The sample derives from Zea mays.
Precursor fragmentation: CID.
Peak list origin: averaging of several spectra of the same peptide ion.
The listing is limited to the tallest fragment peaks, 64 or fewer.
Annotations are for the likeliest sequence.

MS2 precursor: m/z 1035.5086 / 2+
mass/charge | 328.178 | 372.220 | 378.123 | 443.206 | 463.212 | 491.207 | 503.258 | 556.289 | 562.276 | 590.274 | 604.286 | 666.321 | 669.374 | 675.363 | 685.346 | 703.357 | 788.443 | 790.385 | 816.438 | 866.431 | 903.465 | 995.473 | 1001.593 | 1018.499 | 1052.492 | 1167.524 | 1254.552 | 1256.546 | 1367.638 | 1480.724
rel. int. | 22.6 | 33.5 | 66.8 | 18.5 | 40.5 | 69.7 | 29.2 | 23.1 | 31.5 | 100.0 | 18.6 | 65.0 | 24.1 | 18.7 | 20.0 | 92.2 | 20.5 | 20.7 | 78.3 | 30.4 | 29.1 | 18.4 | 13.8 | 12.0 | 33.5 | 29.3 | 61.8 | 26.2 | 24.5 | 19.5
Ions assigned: internal DIV at 328.178 | y4 at 372.220 | b3 at 378.123 | internal DDIV at 443.206 | a4 at 463.212 | b4 at 491.207 | y5 at 503.258 | a5 at 562.276 | b5 at 590.274 | y6 at 666.321 | a6 at 675.363 | b6-18 at 685.346 | b6 at 703.357 | a7 at 788.443 | y15^2 at 790.385 | b7 at 816.438 | y8 at 866.431 | b8 at 903.465 | y9 at 995.473 | b9 at 1018.499 | y10 at 1052.492 | y11 at 1167.524 | y12 at 1254.552 | y13 at 1367.638 | y14 at 1480.724
Best hit: FDDIVLLSDGETVYMGPAK, 0.99
Formula: C93H144N20O31S
Calculated mass: 2069.0027 Da
Share of listed intensity explained: 90%
Cleavages seen: 12 of 18
Order not fixed by the main ion series: F1-D3, T12-V13, G16-K19